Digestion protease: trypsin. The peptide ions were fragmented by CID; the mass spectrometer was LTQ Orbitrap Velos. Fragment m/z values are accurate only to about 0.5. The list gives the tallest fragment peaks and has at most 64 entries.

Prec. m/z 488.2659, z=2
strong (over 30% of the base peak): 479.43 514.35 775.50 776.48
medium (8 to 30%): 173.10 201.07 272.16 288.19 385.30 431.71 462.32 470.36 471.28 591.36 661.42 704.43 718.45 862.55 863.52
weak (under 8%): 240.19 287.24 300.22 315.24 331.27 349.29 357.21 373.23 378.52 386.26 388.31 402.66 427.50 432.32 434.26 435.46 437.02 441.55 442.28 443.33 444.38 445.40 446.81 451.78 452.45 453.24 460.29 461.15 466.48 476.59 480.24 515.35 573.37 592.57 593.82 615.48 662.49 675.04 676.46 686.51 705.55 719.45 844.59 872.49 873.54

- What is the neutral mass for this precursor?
  974.517 Da, the result of (m/z minus 1.00728) times 2.

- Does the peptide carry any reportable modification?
  Negative.

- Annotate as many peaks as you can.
  173.10 → a2+
201.07 → b2+
240.19 → b3-H2O+
272.16 → y2+
287.24 → a4+
315.24 → b4+
331.27 → y5++
385.30 → y3+
386.26 → y3+ M+1
388.31 → y7++
431.71 → y8++
434.26 → a5+
444.38 → b5-H2O+
445.40 → b5-H2O+ M+1
462.32 → b5+
479.43 → prec-H2O++
514.35 → y4+
515.35 → y4+ M+1
573.37 → b6-H2O+
591.36 → b6+
661.42 → y5+
662.49 → y5+ M+1
686.51 → b7-H2O+
704.43 → b7+
705.55 → b7+ M+1
718.45 → y6+
719.45 → y6+ M+1
775.50 → y7+
776.48 → y7+ M+1
862.55 → y8+
863.52 → y8+ M+1

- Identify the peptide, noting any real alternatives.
  LSGGFELPR (0.99)

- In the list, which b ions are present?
  b2, b4, b5, b6 and b7.

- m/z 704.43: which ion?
  The ion observed at m/z 704.43 is b7+. It represents the first 7 residues (LSGGFEL), charge 1+.